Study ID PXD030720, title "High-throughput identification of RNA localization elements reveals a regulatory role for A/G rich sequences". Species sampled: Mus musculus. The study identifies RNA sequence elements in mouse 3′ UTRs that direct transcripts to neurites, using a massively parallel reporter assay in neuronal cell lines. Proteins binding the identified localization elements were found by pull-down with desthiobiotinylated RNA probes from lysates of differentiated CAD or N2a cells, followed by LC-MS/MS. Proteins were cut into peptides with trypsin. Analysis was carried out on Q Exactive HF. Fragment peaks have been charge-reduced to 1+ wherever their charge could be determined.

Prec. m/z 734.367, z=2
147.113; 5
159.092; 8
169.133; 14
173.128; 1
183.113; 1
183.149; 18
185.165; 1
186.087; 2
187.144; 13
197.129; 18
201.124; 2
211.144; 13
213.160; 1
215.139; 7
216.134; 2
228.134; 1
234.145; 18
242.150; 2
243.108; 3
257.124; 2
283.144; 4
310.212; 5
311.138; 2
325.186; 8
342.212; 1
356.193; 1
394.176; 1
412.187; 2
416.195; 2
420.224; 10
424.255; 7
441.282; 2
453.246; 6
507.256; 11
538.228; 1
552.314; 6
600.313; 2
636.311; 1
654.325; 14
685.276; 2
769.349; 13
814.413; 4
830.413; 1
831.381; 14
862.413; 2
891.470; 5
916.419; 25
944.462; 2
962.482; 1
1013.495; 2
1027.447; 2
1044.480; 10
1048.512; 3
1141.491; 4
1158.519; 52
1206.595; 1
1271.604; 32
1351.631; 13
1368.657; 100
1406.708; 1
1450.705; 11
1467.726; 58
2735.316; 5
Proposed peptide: VPLNQFDFSWSK
Match probability: 99%
Also possible: none found
Modifications: none
Formula: C70H98N16O19
Theoretical neutral mass: 1466.7194 Da
Bonds covered: 11 of 11
Protein: ATP-dependent RNA helicase DDX18 (Ddx18, Q8K363)
Organism: Mus musculus
Residues whose order the peaks leave open: none
Assigned peaks: 1368.657: y11 | 1467.726: parent | 1158.519: y9 | 1271.604: y10 | 916.419: y7 | 197.129: b2 | 183.149: internal PL-CO | 234.145: y2 | 654.325: y5 | 169.133: a2 | 769.349: y6 | 211.144: internal PL | 1351.631: y11-NH3 | 507.256: y4 | 420.224: y3 | 1044.480: y8 | 159.092: immonium W | 325.186: internal PLN | 424.255: b4 | 552.314: b5 | 453.246: internal PLNQ | 310.212: b3 | 147.113: y1 | 814.413: b7 | 1141.491: y9-NH3 | 243.108: internal NQ | 1048.512: b9 | 1027.447: y8-NH3 | 216.134: y2-H2O | 600.313: internal PLNQF | 538.228: internal QFDF | 228.134: internal LN | 636.311: y10^2 | 356.193: internal LNQ